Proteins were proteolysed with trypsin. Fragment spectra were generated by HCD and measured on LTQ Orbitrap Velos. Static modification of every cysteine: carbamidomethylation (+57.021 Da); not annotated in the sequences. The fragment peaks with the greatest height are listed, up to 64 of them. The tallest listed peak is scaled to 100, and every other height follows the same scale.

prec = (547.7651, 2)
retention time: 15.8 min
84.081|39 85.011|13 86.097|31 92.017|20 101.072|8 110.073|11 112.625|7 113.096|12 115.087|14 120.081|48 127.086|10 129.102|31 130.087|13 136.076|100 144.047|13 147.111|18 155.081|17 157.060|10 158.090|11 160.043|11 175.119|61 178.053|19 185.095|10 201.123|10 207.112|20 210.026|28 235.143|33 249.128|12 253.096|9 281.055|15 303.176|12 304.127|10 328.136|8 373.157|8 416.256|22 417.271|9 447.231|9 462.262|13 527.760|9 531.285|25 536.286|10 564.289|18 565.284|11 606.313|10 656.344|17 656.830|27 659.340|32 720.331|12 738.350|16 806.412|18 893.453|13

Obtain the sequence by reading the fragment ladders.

For the precursor at m/z 547.7651 in charge state 2+, the neutral mass is 1093.516 Da.

y series, read from the C-terminus, starting from water plus a proton (19.018):
y1 175.119: +156.101 = R
y2 303.176: +128.057 = Q
y3 416.256: +113.080 = L/I
y4 531.285: +115.029 = D
y5 659.340: +128.055 = Q
y6 806.412: +147.072 = F
y7 893.453: +87.041 = S
The last y ion falls 201.07 short of MH+, which corresponds to tentatively N + S, order unknown

So far the sequence reads [201.07 Da]SFQDLQR, with masses in place of the unread parts. L stands for leucine or isoleucine, which have the same mass.

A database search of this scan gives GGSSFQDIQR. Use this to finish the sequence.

201.07: GGS, 201.075 by calculation
Its calculated mass is 1093.515 Da, and the precursor gives 1093.516.

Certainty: 99%
Peak identities:
- y1, 175.119
- immonium F, 120.081
- y5, 659.340
- immonium L/I, 86.097
- y4, 531.285
- y3, 416.256
- y6, 806.412
- y7, 893.453
- y2, 303.176
- y1-NH3, 158.090
- y7^2+, 447.231